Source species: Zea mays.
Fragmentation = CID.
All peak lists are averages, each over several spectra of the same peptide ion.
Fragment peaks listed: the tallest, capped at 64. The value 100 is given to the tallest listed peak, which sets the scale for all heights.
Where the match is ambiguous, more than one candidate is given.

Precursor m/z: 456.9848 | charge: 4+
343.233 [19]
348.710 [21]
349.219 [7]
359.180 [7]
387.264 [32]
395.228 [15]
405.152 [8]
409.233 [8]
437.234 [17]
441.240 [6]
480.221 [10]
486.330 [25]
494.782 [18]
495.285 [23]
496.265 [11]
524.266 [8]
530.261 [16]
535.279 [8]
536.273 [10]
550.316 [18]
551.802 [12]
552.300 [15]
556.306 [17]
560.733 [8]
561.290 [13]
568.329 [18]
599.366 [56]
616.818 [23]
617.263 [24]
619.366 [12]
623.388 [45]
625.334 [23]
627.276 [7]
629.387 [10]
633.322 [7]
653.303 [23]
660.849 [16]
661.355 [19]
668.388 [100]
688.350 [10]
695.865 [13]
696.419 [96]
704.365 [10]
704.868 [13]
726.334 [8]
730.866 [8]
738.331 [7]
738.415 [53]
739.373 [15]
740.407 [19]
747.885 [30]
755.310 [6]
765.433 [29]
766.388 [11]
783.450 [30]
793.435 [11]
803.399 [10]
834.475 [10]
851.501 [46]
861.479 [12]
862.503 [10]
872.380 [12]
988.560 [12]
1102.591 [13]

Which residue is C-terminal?
R, that is, arginine.

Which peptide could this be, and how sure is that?
MAQSSAFNHLDHVVIR (confident)

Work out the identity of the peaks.
ion	m/z
y3	387.264
b13^3	480.221
y4	486.330
y8^2	494.782
y8^2 13C	495.285
y9^2	551.802
y9^2 13C	552.300
y10-NH3^2	616.818
y5	623.388
y10^2	625.334
y11^2	660.849
y11^2 13C	661.355
y12-NH3^2	695.865
y12^2	704.365
y12^2 13C	704.868
y6	738.415
y13-NH3^2	739.373
y13^2	747.885
y14-NH3^2	803.399
y7-NH3	834.475
y7	851.501
y8	988.560
y9	1102.591

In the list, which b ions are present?
b13.